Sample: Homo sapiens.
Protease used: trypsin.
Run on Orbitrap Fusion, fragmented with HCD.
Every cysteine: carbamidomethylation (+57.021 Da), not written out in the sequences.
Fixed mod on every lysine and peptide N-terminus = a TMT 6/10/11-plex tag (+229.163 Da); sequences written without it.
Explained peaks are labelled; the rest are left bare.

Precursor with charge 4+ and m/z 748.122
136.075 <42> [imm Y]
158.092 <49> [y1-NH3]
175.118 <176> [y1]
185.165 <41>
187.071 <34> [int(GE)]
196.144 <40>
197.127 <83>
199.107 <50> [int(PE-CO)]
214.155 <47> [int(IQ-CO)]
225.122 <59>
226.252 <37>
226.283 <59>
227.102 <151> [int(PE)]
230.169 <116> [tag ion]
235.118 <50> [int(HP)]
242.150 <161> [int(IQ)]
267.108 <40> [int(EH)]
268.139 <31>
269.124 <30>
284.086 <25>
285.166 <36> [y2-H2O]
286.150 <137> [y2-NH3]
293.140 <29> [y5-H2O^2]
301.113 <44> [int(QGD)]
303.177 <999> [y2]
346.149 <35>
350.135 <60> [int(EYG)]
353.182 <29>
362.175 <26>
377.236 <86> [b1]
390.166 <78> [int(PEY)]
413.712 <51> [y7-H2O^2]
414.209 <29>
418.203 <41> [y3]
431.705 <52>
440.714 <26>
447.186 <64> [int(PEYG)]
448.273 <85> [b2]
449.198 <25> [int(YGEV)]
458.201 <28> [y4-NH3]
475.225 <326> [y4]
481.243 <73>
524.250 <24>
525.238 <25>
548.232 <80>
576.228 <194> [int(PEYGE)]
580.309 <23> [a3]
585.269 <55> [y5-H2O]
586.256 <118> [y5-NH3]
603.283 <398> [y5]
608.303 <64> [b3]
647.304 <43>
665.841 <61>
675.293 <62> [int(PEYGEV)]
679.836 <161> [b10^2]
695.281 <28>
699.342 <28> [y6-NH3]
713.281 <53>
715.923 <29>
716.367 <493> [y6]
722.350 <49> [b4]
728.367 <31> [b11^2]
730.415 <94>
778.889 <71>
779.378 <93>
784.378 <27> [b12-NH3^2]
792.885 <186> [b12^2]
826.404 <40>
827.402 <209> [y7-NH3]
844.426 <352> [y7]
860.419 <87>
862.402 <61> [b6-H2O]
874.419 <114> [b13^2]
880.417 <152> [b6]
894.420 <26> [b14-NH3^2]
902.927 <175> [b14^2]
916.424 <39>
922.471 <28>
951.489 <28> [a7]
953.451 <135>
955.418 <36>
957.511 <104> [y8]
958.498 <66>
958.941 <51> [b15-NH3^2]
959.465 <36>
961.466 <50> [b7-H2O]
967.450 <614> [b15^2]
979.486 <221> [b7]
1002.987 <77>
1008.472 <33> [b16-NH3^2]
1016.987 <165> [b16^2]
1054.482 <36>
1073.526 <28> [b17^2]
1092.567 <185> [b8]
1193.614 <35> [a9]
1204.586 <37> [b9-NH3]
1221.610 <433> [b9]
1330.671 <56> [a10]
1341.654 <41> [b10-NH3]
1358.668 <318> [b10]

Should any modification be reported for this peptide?
No, none.

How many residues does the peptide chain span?
24 amino acid residues.

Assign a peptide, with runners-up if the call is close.
FACNGTVIEHPEYGEVIQLQGDQR, 99%

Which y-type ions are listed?
y1, y2, y3, y4, y5, y6, y7 and y8.